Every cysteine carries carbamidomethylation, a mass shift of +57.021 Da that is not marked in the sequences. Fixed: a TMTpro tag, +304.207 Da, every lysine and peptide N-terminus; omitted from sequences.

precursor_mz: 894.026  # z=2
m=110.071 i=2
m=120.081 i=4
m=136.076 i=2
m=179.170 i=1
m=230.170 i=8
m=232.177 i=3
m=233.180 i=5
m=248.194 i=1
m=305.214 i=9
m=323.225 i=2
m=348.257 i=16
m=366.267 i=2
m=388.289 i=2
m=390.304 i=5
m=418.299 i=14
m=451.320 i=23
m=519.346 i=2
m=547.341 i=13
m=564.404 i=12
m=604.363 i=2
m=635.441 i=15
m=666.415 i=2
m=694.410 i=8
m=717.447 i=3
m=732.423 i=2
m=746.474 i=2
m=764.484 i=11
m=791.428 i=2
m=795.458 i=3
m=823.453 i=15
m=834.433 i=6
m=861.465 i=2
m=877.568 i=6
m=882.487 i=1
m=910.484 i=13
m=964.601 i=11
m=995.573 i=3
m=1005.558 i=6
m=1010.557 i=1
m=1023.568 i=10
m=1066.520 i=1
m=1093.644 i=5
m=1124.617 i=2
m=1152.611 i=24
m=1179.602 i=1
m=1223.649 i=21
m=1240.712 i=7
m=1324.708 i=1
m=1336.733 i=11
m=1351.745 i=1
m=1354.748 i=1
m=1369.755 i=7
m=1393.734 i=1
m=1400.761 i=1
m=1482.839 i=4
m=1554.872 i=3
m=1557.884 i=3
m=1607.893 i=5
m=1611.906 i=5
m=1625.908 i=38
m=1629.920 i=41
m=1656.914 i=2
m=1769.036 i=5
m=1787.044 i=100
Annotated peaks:
451.320	y1 +K
564.404	y2 +L
635.441	y3 +A
764.484	y4 +E
877.568	y5 +L
964.601	y6 +S
1093.644	y7 +E
1240.712	y8 +F
1369.755	y9 +E
418.299	b1 +L
547.341	b2 +E
694.410	b3 +F
823.453	b4 +E
910.484	b5 +S
1023.568	b6 +L
1152.611	b7 +E
1223.649	b8 +A
1336.733	b9 +L
746.474	y4-H2O
1351.745	y9-H2O
1005.558	b6-H2O
390.304	a1
519.346	a2
666.415	a3
795.458	a4
882.487	a5
995.573	a6
1124.617	a7
1787.044	precursor
120.081	immonium F
305.214	intact tag
Match: LEFESLEALK - very high
Mods: only the fixed ones | Elemental formula: C70[13C]14H137N13[15N]4O24 | Calculated mass: 1786.0373 Da | Intensity explained: 67% | Observed mass: 1786.037 Da | Residues whose order the peaks leave open: none

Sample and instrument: Origin (species): Rattus norvegicus. Experimental condition: material: hippocampus; time: aged (70 weeks old at start); tmt mix: ethanol gavage and water gavage rats; fraction: 3. Proteolysis: trypsin. The measurements were made on Q Exactive HF.